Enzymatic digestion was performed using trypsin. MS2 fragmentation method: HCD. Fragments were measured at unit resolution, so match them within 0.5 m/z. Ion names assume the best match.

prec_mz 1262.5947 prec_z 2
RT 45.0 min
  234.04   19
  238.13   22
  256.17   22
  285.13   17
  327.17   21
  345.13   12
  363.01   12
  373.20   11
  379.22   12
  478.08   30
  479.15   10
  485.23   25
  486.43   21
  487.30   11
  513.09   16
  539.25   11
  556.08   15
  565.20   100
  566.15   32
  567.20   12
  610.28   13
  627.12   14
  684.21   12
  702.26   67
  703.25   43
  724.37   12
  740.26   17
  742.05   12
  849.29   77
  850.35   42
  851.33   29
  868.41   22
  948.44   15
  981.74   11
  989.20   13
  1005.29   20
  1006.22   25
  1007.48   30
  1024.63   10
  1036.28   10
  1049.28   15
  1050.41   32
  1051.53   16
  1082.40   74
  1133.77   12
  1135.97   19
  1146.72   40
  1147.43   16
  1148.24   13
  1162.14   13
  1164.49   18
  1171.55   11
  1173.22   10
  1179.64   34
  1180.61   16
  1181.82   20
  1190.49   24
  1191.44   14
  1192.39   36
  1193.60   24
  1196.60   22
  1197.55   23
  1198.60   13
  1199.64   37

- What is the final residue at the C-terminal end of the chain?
  Lysine [K].

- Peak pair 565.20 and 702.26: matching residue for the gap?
  A difference of 137.06 is observed; it matches histidine (H), residue mass 137.06.

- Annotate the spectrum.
  - 234.04: y2 +SK
- 363.01: y3 +E
- 478.08: y4 +D
- 565.20: y5 +S
- 702.26: y6 +H
- 849.29: y7 +F
- 948.44: y8 +V
- 1196.60: y10 +FT
- 256.17: b3 +APS
- 327.17: b4 +A
- 513.09: b5 +W
- 627.12: b6 +N
- 740.26: b7 +L
- 868.41: b8 +Q
- 345.13: y3-H2O
- 684.21: y6-H2O
- 238.13: b3-H2O
- 610.28: b6-NH3
- 485.23: a5
- 479.15: y4 13C
- 566.15: y5 13C
- 850.35: y7 13C

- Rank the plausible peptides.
  APSAWNLQHWHFTVFHSDESK
Match probability: 99%
Next best: none close

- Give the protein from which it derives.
  Putative NAD(P)H nitroreductase YodC (yodC, P81102), residues 38 to 58.